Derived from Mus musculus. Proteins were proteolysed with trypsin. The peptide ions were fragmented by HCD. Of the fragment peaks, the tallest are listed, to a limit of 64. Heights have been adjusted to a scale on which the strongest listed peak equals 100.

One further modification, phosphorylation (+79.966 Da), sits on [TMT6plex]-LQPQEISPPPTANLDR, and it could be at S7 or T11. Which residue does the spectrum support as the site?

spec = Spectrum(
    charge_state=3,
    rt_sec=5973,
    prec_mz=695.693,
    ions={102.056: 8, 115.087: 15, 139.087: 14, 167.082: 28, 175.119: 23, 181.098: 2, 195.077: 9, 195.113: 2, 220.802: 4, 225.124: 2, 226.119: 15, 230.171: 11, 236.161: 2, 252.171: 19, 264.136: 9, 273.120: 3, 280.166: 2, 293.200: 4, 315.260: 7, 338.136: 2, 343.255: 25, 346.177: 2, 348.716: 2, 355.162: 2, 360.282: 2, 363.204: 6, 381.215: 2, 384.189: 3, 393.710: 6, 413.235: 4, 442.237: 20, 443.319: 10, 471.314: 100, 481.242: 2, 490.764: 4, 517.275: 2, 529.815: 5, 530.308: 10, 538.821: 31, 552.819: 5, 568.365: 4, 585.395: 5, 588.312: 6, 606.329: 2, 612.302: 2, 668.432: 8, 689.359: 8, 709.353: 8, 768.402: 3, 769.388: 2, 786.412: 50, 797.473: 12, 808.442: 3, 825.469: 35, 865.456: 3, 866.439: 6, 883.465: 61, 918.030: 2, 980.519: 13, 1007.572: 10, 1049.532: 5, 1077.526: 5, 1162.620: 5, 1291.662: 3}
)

Take y8++ at 442.237, y7 at 786.412 and y8 at 883.465: this evidence fits S7 and not T11. S7 carries the modification: [TMT6plex]-LQPQEIS[Phospho]PPPTANLDR.

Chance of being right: 99%
Identified fragments:
102.056,E immonium
175.119,y1
195.113,internal PP
226.119,internal QP
230.171,tag ion
273.120,y2-NH3
315.260,a1
343.255,b1
355.162,internal PQE
384.189,internal PTAN
393.710,y7++
442.237,y8++
443.319,a2
471.314,b2
481.242,internal PPTAN
490.764,y9++
517.275,y4
568.365,b3
588.312,y5
612.302,internal PTANLD
689.359,y6
768.402,y7-H2O
769.388,y7-NH3
786.412,y7
797.473,a5
808.442,b5-NH3
825.469,b5
865.456,y8-H2O
866.439,y8-NH3
883.465,y8
980.519,y9
1007.572,b7-H3PO4
1049.532,y10-H3PO4
1162.620,y11-H3PO4
1291.662,y12-H3PO4